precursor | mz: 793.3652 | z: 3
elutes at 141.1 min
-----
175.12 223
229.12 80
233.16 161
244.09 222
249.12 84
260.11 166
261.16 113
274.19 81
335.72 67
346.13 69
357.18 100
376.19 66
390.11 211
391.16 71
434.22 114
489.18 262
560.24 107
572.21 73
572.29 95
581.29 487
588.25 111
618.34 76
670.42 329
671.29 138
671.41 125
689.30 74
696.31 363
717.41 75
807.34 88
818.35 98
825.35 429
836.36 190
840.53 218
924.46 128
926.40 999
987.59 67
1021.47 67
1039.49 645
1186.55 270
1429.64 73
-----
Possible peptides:
1) VC(cam)NDVTFIDQFLTEDFC(cam)VR: 0.99
Modifications: carbamidomethylation on C2 and carbamidomethylation on C17
Mass error: +0.8 ppm
Explained intensity: 79%
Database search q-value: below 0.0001
Marked peaks: 926.40 [y7] | 1039.49 [y8] | 581.29 [y4] | 825.35 [y6] | 696.31 [y5] | 1186.55 [y9] | 489.18 [b4] | 175.12 [y1] | 244.09 [internal-DQ] | 390.11 [internal-C(cam)ND] | 836.36 [b7] | 260.11 [b2] | 233.16 [internal-FI-28] | 434.22 [y3] | 261.16 [internal-FI] | 588.25 [b5] | 357.18 [internal-IDQ] | 818.35 [b7-18] | 807.34 [y6-18] | 249.12 [internal-TF] | 274.19 [y2] | 229.12 [internal-ID] | 689.30 [b6] | 1429.64 [y11] | 391.16 [internal-DQF] | 1021.47 [y8-18] | 376.19 [internal-FID]

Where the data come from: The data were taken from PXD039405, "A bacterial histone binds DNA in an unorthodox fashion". Sample details: organism: Bdellovibrio bacteriovorus; material: cells; extract: whole cell extract; method: Q Exactive, HCD, 120 min gradient. enzyme=trypsin. Spectra were acquired by HCD fragmentation.